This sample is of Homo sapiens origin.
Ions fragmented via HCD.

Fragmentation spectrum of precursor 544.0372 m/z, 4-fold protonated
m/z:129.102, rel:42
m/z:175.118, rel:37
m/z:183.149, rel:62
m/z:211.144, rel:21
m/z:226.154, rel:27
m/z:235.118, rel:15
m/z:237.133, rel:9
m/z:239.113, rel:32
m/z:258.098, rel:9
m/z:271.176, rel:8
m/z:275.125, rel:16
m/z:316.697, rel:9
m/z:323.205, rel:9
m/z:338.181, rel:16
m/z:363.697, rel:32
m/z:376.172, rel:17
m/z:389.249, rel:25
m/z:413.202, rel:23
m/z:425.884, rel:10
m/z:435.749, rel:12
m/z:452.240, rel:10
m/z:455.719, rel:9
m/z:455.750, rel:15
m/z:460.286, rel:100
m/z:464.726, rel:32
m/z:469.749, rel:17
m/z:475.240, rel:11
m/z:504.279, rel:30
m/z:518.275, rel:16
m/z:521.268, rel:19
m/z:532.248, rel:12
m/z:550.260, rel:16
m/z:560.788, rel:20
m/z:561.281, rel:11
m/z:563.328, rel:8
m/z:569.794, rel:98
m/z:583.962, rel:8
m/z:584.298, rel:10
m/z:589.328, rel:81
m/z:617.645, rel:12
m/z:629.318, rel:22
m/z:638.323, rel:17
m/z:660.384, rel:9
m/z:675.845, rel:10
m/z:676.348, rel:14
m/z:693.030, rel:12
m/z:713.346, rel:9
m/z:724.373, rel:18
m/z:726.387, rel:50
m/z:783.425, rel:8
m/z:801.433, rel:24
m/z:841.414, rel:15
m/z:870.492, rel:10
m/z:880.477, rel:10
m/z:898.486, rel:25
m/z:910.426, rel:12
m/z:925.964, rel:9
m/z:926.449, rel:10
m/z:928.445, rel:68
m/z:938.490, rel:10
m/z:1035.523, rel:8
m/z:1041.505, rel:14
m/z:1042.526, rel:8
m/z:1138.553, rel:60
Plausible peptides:
* PPKTHVTHHPISDHEATLR | about even
* PPKTHVTHHPLSDHEATLR | about even
The sequence fits with Ile and with Leu.
Observed mass: 2172.120 Da
Assigned peaks, assuming the first: 460.286 is y4 | 569.794 is y10++ | 589.328 is y5 | 928.445 is y8 | 183.149 is int(PI-CO) | 726.387 is y6 | 175.118 is y1 | 464.726 is y8++ | 239.113 is int(TH) | 363.697 is y6++ | 226.154 is int(PK) | 898.486 is b8 | 389.249 is y3 | 413.202 is int(PISD) | 629.318 is b17+++ | 211.144 is int(PI) | 560.788 is y10-H2O++ | 521.268 is y9++ | 724.373 is b13++ | 376.172 is int(THH) | 638.323 is y11++ | 550.260 is int(PISDH) | 338.181 is int(THV) | 275.125 is int(HH) | 518.275 is b9++ | 841.414 is y7 | 235.118 is int(HP) | 617.645 is y16+++ | 475.240 is int(HVTH) | 561.281 is y10-NH3++ | 425.884 is y11+++ | 880.477 is b8-H2O | 584.298 is y15+++ isotope | 870.492 is a8 | 323.205 is b3 | 660.384 is b6 | 455.719 is y8-H2O++ | 925.964 is y16++ | 237.133 is int(HV) | 563.328 is int(PKTHV) | 271.176 is y2-NH3 | 583.962 is y15+++